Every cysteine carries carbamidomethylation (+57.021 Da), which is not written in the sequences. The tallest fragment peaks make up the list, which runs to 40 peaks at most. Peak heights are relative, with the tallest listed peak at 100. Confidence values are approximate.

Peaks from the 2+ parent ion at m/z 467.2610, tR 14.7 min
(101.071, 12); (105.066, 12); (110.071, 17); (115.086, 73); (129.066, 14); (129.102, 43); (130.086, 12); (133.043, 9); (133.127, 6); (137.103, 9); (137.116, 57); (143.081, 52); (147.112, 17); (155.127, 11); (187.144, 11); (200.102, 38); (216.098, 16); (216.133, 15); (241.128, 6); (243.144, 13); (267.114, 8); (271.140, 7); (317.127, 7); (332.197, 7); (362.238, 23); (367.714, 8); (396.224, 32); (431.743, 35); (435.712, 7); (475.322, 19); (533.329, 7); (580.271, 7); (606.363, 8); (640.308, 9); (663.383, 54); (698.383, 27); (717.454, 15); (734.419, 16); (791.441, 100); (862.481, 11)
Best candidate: AAGAGMISKK [very high]
Chemical formula: C39H72N12O12S
Theoretical neutral mass: 932.5113 Da
Precursor error: -4.2 ppm
Explained intensity: 73%
Protein: 60S ribosomal export protein NMD3 (NMD3, Q96D46)
Location: 330-339
Residues whose order the peaks leave open: S8-K9
Assigned peaks: 791.441 y8, 115.086 a2, 663.383 y6, 143.081 b2, 129.102 y1-H2O, 200.102 b3, 431.743 y9²⁺, 396.224 y8²⁺, 362.238 y3, 475.322 y4, 147.112 y1, 734.419 y7, 216.133 SK internal, 129.066 AG internal, 243.144 a4, 130.086 y1-NH3, 101.071 AG-CO internal, 862.481 y9, 606.363 y5, 367.714 y7²⁺, 332.197 y6²⁺, 271.140 b4, 317.127 GAGM internal

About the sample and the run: The sample material stems from Homo sapiens. Conditions of this sample: extract: whole proteome; method: triplex SILAC (light/medium/heavy), basic reversed-phase fractionation, Q Exactive; silac mix: light lenalidomide 1 uM, medium lenalidomide 10 uM, heavy DMSO; fraction: 15. Enzyme used for proteolysis: trypsin. Fragmentation = HCD.